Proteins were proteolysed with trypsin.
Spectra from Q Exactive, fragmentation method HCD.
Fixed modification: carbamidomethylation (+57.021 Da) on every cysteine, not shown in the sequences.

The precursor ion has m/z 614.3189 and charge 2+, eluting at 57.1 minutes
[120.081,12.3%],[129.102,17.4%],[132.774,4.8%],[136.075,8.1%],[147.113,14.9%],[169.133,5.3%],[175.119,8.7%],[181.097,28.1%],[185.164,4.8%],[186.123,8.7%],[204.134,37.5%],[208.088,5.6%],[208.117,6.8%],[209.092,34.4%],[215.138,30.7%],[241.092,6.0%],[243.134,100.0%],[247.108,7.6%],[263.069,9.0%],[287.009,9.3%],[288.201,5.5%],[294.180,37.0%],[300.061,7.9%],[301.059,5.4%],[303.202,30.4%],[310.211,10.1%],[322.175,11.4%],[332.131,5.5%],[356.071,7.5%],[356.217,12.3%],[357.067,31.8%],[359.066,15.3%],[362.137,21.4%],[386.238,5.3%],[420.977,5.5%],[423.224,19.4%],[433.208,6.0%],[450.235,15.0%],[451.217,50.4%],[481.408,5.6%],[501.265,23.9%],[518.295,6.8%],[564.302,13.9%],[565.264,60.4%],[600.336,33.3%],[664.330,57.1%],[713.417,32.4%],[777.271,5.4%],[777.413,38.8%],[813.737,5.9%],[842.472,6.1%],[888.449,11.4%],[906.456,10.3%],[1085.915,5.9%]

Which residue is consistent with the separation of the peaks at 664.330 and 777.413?
The separation is 113.083, consistent with leucine or isoleucine (L/I) at residue mass 113.084.

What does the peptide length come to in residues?
Residue count: 11.

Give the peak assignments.
147.113 = y1 +K | 204.134 = y2 +G | 303.202 = y3 +V | 450.235 = y4 +M[+15.9949] | 565.264 = y5 +D | 664.330 = y6 +V | 777.413 = y7 +L | 906.456 = y8 +E | 209.092 = b2 +[-17.0265]-QP | 322.175 = b3 +L | 451.217 = b4 +E | 564.302 = b5 +L | 129.102 = y1-H2O | 186.123 = y2-H2O | 386.238 = y4-CH4SO | 600.336 = y6-CH4SO | 713.417 = y7-CH4SO | 888.449 = y8-H2O | 501.265 = y9-H2O 2+ | 433.208 = b4-H2O | 181.097 = a2 | 294.180 = a3 | 423.224 = a4 | 215.138 = int LE-CO | 243.134 = int LE | 247.108 = int M[+15.9949]V | 263.069 = int DM[+15.9949] | 356.217 = int LEL | 362.137 = int VDM[+15.9949]

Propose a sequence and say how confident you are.
[-17.0265]-QPLELVDM[+15.9949]VGK
Confidence: very high

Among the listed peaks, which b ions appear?
b2, b3, b4 and b5.

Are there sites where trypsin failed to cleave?
The peptide contains none.

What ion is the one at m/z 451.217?
m/z: 451.217 | Ion: b4 | Description: the first 4 residues (QPLE), charge 1+

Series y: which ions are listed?
y1, y2, y3, y4, y5, y6, y7 and y8.